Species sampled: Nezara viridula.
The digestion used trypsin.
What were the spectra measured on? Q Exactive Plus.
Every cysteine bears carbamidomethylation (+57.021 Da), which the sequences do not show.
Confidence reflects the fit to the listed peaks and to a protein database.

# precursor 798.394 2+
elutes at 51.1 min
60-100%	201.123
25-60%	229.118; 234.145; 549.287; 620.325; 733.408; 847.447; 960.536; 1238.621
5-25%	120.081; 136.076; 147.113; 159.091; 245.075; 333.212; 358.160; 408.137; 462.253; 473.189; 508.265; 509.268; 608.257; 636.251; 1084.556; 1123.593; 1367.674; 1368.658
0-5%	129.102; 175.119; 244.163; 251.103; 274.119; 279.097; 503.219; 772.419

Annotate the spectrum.
- 147.113: y1+
- 234.145: y2+
- 333.212: y3+
- 462.253: y4+
- 549.287: y5+
- 620.325: y6+
- 733.408: y7+
- 847.447: y8+
- 960.536: y9+
- 1123.593: y10+
- 1238.621: y11+
- 1367.674: y12+
- 229.118: b2+
- 358.160: b3+
- 473.189: b4+
- 636.251: b5+
- 129.102: y1-H2O+
- 201.123: a2+
- 608.257: a5+
- 245.075: internal ED
- 251.103: internal DY-CO
- 279.097: internal DY
- 408.137: internal EDY
- 136.076: immonium Y

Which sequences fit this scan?
1) DLEDYLNLASEVSK 0.99

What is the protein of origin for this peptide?
Dihydroorotase (NEZAVI_LOCUS7554, A0A9P0H8Z3), residues 1110 to 1123.

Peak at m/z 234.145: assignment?
m/z 234.145: y2+, the last 2 residues (SK), charge 1+.

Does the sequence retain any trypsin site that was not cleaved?
No, none.